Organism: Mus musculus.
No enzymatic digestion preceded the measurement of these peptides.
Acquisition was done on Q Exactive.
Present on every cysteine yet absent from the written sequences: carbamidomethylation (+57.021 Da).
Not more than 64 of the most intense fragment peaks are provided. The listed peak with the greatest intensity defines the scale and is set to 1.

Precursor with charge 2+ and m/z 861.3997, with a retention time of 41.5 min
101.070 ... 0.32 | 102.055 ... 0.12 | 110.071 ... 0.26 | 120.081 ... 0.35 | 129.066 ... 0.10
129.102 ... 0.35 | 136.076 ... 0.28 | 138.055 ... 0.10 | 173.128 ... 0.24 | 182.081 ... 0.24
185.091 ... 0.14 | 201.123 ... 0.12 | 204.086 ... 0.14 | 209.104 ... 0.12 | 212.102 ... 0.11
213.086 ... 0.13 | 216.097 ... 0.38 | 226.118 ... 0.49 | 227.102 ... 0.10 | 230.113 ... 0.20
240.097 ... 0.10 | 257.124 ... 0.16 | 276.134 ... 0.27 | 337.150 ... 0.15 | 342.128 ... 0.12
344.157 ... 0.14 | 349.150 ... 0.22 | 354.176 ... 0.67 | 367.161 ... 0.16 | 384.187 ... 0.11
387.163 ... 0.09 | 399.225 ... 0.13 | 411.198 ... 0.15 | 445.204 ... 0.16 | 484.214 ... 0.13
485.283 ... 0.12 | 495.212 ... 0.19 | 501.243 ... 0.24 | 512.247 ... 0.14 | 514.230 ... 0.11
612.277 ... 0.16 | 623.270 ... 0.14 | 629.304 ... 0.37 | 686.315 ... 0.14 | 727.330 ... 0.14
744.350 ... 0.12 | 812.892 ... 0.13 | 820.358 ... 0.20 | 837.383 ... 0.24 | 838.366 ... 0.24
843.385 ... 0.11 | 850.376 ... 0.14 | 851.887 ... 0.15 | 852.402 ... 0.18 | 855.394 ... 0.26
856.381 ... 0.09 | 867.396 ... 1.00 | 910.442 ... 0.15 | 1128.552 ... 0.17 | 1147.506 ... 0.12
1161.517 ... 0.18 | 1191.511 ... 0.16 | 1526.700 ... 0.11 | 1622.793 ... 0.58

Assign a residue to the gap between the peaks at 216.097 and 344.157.
Gap 128.060: glutamine (Q), residue mass 128.059.

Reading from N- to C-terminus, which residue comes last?
Tyrosine, symbol Y.

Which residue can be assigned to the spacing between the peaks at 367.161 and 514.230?
The two peaks differ by 147.069; this matches phenylalanine (F), residue mass 147.068.

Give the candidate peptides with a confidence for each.
SQQTGPQQPQQFQGY (almost certain, 99%)

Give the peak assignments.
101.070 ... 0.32 Q immonium | 102.055 ... 0.12 none | 110.071 ... 0.26 none | 120.081 ... 0.35 F immonium | 129.066 ... 0.10 none
129.102 ... 0.35 none | 136.076 ... 0.28 Y immonium | 138.055 ... 0.10 none | 173.128 ... 0.24 none | 182.081 ... 0.24 y1
185.091 ... 0.14 none | 201.123 ... 0.12 none | 204.086 ... 0.14 none | 209.104 ... 0.12 none | 212.102 ... 0.11 none
213.086 ... 0.13 none | 216.097 ... 0.38 b2 | 226.118 ... 0.49 none | 227.102 ... 0.10 none | 230.113 ... 0.20 none
240.097 ... 0.10 none | 257.124 ... 0.16 none | 276.134 ... 0.27 none | 337.150 ... 0.15 none | 342.128 ... 0.12 none
344.157 ... 0.14 b3 | 349.150 ... 0.22 y3-H2O | 354.176 ... 0.67 int(PQQ) | 367.161 ... 0.16 y3 | 384.187 ... 0.11 int(QTGP)
387.163 ... 0.09 none | 399.225 ... 0.13 none | 411.198 ... 0.15 int(GPQQ) | 445.204 ... 0.16 b4 | 484.214 ... 0.13 b5-H2O
485.283 ... 0.12 none | 495.212 ... 0.19 none | 501.243 ... 0.24 int(PQQF) | 512.247 ... 0.14 none | 514.230 ... 0.11 y4
612.277 ... 0.16 none | 623.270 ... 0.14 none | 629.304 ... 0.37 int(PQQFQ) | 686.315 ... 0.14 none | 727.330 ... 0.14 b7
744.350 ... 0.12 none | 812.892 ... 0.13 none | 820.358 ... 0.20 none | 837.383 ... 0.24 b8-H2O | 838.366 ... 0.24 b8-NH3
843.385 ... 0.11 none | 850.376 ... 0.14 y7-NH3 | 851.887 ... 0.15 none | 852.402 ... 0.18 none | 855.394 ... 0.26 b8
856.381 ... 0.09 none | 867.396 ... 1.00 y7 | 910.442 ... 0.15 none | 1128.552 ... 0.17 none | 1147.506 ... 0.12 none
1161.517 ... 0.18 none | 1191.511 ... 0.16 none | 1526.700 ... 0.11 none | 1622.793 ... 0.58 none

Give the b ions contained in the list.
b2, b3, b4, b7 and b8.

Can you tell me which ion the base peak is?
The peak at m/z 867.396 is the ion y7, which here means the last 7 residues (PQQFQGY), charge 1+.

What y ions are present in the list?
y1, y3, y4 and y7.